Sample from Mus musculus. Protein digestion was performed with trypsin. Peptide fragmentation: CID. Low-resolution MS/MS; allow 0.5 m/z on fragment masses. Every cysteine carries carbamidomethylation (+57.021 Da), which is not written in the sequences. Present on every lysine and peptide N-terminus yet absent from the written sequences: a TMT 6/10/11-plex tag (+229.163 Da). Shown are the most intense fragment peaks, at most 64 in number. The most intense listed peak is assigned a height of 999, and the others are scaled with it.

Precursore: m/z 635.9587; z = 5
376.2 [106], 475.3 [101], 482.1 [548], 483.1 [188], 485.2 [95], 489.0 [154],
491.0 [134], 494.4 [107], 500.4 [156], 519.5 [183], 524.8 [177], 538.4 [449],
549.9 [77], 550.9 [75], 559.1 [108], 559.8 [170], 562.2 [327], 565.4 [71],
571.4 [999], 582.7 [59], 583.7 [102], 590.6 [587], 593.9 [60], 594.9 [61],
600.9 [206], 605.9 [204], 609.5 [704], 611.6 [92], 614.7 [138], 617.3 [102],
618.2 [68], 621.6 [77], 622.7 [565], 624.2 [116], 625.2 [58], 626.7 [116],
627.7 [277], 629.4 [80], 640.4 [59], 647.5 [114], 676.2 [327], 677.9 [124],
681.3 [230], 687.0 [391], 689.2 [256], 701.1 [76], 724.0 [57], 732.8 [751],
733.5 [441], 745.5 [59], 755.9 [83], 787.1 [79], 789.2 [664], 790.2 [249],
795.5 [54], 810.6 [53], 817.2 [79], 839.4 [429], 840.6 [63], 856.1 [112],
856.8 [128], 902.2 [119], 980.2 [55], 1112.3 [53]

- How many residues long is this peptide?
  It has 22 residues.

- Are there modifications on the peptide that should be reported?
  No reportable modification.

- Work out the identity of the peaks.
  y1 376.2; y2 475.3; y3 590.6; y4 689.2; y6^2+ 491.0; y13^2+ 839.4; y14^3+ 605.9; y16^3+ 677.9; b5^2+ 524.8; b11^3+ 538.4; b12^2+ 856.8; b12^3+ 571.4; b15^3+ 687.0; b16^3+ or y10^2+ 732.8

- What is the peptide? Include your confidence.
  1. ISFNKPESHGGVPIHHYQVDVK, probability 99%